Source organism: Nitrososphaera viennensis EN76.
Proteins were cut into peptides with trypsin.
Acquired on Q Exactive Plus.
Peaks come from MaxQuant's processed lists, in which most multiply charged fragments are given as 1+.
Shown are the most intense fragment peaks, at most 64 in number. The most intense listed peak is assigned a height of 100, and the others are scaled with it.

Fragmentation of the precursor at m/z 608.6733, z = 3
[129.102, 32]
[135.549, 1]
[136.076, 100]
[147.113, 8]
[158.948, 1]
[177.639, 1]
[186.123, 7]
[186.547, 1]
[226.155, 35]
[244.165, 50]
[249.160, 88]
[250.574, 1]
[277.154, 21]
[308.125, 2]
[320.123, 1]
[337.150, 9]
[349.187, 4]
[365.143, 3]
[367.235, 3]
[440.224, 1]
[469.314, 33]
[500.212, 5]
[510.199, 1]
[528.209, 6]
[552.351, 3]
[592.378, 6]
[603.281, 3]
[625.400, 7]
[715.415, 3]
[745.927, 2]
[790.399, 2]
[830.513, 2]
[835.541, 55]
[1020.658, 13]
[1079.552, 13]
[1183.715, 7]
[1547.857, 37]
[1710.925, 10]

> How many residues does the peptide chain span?
The peptide is 17 residues long.

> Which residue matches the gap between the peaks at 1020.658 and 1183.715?
Here the gap is 163.057, a match for tyrosine (Y) with its residue mass of 163.063.

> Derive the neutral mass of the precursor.
The calculation (m/z − 1.00728) × 3 returns 1822.998 Da.

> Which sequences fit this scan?
LYGSGYYGKPLGVPKPK
Estimated confidence: firm, 99%

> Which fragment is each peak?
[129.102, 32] y1-18
[135.549, 1] unassigned
[136.076, 100] imm Y
[147.113, 8] y1
[158.948, 1] unassigned
[177.639, 1] unassigned
[186.123, 7] int. GK
[186.547, 1] unassigned
[226.155, 35] y2-18
[244.165, 50] y2
[249.160, 88] a2
[250.574, 1] unassigned
[277.154, 21] b2
[308.125, 2] int. YGS
[320.123, 1] unassigned
[337.150, 9] unassigned
[349.187, 4] int. YGK
[365.143, 3] int. YGSG
[367.235, 3] int. PLGV
[440.224, 1] unassigned
[469.314, 33] y4
[500.212, 5] unassigned
[510.199, 1] unassigned
[528.209, 6] unassigned
[552.351, 3] unassigned
[592.378, 6] int. PLGVPK
[603.281, 3] unassigned
[625.400, 7] y6
[715.415, 3] unassigned
[745.927, 2] y14^2+
[790.399, 2] unassigned
[830.513, 2] unassigned
[835.541, 55] y8
[1020.658, 13] y10
[1079.552, 13] unassigned
[1183.715, 7] y11
[1547.857, 37] y15
[1710.925, 10] y16

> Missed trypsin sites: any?
No missed cleavages.

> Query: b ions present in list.
b2.

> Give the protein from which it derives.
tRNA-splicing endonuclease (endA2, A0A060HD49), residues 28 to 44.

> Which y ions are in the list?
y1, y2, y4, y6, y8, y10, y11, y14, y15 and y16.